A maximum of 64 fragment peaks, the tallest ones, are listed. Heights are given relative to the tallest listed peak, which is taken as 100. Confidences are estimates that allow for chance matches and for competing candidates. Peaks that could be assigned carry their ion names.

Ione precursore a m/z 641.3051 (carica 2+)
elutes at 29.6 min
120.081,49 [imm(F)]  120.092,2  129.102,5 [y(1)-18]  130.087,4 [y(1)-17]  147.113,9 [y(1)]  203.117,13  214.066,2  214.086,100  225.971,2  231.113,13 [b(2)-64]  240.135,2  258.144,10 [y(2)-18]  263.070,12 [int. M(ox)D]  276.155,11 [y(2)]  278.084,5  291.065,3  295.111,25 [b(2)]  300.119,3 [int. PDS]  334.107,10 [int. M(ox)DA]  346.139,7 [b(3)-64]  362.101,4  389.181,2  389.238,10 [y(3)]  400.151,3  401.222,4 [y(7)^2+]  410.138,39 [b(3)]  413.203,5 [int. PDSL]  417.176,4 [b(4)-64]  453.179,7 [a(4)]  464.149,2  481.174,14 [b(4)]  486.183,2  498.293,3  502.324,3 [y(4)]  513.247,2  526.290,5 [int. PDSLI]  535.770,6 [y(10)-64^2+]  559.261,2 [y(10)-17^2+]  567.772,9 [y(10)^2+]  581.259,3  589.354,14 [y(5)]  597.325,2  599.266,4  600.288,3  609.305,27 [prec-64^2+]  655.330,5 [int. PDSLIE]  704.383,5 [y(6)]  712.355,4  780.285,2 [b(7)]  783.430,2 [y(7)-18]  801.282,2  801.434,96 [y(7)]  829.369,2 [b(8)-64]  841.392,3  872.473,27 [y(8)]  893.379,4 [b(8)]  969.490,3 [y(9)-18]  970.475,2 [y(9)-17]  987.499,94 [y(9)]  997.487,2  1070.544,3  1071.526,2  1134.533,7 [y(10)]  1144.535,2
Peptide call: FM(ox)DAPDSLIEK - 99%
Modifications: oxidation on M2
Elemental formula: C56H88N12O20S
Theoretical neutral mass: 1280.5959 Da
Precursor mass error: -0.2 ppm
Bond coverage: 10 of 10
Neutral mass: 1280.596 Da

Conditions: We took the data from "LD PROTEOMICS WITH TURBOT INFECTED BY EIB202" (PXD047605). The sample material stems from Scophthalmus maximus. Liver homogenised in sucrose buffer, lipid droplets purified by ultracentrifugation and washing, proteins extracted; 4D label-free LC-MS/MS on Q Exactive HF. Experimental condition: material: liver lipid droplets; time: 48 hours post-injection; treatment: PBS injection (control). Protease for the digest: trypsin. The peptide ions were fragmented by HCD; the mass spectrometer was Q Exactive HF.